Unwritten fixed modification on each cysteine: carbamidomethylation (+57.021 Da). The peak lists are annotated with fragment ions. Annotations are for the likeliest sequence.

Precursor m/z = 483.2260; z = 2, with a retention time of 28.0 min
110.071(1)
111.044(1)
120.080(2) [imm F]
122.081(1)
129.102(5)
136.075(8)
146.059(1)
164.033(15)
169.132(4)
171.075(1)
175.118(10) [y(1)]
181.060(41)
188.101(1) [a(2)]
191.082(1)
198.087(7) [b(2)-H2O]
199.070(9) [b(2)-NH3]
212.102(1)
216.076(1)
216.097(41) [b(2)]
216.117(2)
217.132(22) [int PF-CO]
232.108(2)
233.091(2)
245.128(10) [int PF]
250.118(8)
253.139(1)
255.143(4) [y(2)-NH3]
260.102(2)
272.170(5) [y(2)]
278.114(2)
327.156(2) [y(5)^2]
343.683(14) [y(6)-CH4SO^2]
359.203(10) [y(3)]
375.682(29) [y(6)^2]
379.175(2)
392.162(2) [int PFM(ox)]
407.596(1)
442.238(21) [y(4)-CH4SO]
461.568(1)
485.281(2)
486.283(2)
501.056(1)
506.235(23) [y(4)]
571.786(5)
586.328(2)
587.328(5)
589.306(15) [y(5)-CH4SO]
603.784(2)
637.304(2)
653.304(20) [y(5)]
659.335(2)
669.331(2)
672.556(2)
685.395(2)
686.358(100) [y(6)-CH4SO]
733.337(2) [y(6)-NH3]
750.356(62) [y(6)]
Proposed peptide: SQPFM(ox)SPR
Match confidence: 99%
Elemental formula: C41H64N12O13S | Error: -6.4 ppm | Matched intensity: 75% | Cleavages seen: 6 of 7 | Protein's organism: Homo sapiens | Measured neutral mass: 964.437 Da | Order taken from the database: S1-Q2

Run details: The sample material stems from Homo sapiens. How were the ions fragmented? By HCD.